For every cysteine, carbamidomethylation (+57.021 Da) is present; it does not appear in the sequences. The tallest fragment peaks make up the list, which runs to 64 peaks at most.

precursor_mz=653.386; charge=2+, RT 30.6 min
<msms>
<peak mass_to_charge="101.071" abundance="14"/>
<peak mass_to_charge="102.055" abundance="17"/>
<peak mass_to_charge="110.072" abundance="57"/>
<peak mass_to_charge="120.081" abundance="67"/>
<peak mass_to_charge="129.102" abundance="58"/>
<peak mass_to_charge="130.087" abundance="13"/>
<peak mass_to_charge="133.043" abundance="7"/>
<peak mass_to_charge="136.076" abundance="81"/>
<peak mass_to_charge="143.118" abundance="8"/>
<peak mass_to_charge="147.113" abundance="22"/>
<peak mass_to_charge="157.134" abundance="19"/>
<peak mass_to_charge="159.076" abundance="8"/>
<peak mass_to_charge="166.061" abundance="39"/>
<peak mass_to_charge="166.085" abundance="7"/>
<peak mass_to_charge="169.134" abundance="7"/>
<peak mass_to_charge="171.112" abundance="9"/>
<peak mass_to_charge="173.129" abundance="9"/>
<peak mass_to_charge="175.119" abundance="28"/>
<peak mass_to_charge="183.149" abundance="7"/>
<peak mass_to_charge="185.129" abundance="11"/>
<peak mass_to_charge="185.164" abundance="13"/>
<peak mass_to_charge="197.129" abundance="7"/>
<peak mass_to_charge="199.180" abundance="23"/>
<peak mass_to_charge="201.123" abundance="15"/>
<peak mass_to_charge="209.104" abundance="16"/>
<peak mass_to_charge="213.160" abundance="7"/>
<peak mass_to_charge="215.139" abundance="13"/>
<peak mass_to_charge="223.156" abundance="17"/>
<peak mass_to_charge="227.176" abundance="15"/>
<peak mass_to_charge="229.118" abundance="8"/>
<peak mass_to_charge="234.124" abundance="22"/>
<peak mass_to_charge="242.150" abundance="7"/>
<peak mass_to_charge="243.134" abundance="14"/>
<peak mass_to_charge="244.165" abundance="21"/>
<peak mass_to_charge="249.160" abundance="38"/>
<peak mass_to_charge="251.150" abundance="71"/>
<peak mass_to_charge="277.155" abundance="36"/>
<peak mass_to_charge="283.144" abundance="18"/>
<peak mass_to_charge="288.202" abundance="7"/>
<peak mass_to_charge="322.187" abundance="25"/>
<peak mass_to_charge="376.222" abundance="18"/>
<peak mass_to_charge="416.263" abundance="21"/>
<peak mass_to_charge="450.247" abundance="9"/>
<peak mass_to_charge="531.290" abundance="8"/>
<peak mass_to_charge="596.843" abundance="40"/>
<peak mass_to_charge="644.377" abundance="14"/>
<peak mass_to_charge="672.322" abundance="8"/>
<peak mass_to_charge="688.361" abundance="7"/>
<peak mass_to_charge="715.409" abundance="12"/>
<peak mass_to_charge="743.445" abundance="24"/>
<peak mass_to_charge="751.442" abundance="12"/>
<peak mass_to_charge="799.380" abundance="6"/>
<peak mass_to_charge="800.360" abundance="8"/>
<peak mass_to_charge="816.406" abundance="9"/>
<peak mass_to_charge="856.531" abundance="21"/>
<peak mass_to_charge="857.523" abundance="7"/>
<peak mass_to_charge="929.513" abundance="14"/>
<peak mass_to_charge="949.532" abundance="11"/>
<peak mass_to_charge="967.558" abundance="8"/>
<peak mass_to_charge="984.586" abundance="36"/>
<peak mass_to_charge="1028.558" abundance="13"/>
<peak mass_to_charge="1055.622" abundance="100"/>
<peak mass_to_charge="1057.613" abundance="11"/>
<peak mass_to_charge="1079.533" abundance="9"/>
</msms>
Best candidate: IHAQLVLDQLR (99%)
Modifications: none | Explained intensity: 38% | Order not shown by the fragments: none
Fragment assignments: {"1055.622": "y9", "251.150": "b2", "110.072": "immonium H", "596.843": "y10 2+", "984.586": "y8", "175.119": "y1", "322.187": "b3", "743.445": "y6", "416.263": "y3", "856.531": "y7", "223.156": "a2", "101.071": "immonium Q", "644.377": "y5", "450.247": "b4", "967.558": "y8-NH3", "531.290": "y4", "288.202": "y2"}

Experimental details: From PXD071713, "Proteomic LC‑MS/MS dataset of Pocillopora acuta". Biological source: Pocillopora acuta. Recorded for this sample: material: whole larvae (pool of 10); time: stage 4 settler. The peptides come from proteins digested with trypsin. Recorded with HCD fragmentation (instrument: Q Exactive HF).